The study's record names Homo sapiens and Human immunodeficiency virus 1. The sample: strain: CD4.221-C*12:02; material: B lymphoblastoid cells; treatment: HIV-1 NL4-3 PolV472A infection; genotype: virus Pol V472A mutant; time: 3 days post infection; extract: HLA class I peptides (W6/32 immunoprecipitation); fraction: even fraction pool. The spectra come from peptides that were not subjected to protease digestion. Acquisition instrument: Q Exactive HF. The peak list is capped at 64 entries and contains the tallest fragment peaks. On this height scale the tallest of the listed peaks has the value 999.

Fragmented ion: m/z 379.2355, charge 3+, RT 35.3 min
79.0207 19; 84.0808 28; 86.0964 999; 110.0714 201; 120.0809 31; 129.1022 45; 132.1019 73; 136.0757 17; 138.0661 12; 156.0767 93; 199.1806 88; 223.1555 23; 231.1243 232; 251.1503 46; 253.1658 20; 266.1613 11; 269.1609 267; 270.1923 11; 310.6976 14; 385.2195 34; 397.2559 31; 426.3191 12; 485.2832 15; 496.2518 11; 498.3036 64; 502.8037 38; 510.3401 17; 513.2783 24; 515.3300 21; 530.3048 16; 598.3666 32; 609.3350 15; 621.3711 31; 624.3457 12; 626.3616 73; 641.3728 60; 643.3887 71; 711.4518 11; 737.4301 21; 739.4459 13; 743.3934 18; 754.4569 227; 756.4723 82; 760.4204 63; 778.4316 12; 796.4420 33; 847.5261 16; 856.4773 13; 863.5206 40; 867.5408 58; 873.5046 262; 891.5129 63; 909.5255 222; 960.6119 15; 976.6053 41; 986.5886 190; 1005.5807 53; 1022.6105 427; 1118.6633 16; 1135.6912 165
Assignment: IIRDQIKHL - confident
Mods: none
Formula: C51H90N16O13
Monoisotopic mass: 1134.6873 Da
Share of listed intensity explained: 67%
Bond coverage: 7 of 8
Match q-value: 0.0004
Measured neutral mass: 1134.685 Da
Identified fragments:
ion	m/z
y1	132.1019
y2	269.1609
y3	397.2559
y4	510.3401
y7	909.5255
y8	1022.6105
b4	498.3036
b5	626.3616
b6	739.4459
b7	867.5408
b8 2+	502.8037
y2-H2O	251.1503
y5-NH3	621.3711
y7-H2O	891.5129
y8-NH3	1005.5807
b5-NH3	609.3350
b8-H2O	986.5886
a2	199.1806
a5	598.3666
a6	711.4518
precursor	1135.6912
internal KH	266.1613
internal IR	270.1923
internal IRD	385.2195
internal IRDQ	513.2783
immonium K-NH3	84.0808
immonium L/I	86.0964
immonium H	110.0714